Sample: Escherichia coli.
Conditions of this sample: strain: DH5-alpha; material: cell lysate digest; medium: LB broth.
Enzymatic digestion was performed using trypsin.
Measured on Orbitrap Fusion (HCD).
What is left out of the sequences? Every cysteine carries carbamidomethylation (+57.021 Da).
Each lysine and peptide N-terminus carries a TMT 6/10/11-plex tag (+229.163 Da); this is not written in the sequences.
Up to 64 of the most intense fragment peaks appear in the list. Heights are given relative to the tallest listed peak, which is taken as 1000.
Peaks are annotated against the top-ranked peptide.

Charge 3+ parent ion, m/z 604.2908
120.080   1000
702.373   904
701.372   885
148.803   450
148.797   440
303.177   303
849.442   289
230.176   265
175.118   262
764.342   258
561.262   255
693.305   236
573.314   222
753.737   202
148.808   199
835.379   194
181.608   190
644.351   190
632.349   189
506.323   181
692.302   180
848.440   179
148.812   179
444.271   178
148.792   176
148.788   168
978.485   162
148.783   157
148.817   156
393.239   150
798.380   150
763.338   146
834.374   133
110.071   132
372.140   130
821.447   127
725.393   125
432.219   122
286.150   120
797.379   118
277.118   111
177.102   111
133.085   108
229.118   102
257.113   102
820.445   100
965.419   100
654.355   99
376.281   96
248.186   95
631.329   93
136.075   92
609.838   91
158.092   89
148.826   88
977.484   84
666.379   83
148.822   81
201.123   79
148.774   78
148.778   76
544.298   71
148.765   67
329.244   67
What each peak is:
120.080 imm F
158.092 y1-NH3
175.118 y1
286.150 y2-NH3
303.177 y2
329.244 b1
432.219 y3
444.271 b2
561.262 y4
573.314 b3
644.351 b4
692.302 y5
701.372 b5
763.338 y6
820.445 a6
834.374 y7
848.440 b6
977.484 b7
Putative peptide: VDEAGFEAAMEEQR, probability 99%
Mods: only the fixed ones; Formula: C73[13C]4H120N19[15N]O28S; Error: +5.5 ppm; Bond coverage: 13 of 13; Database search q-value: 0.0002; Protein match: Alanine--tRNA ligase (alaS, Q8X3W8); Position in protein: 420-433; Order taken from the database: none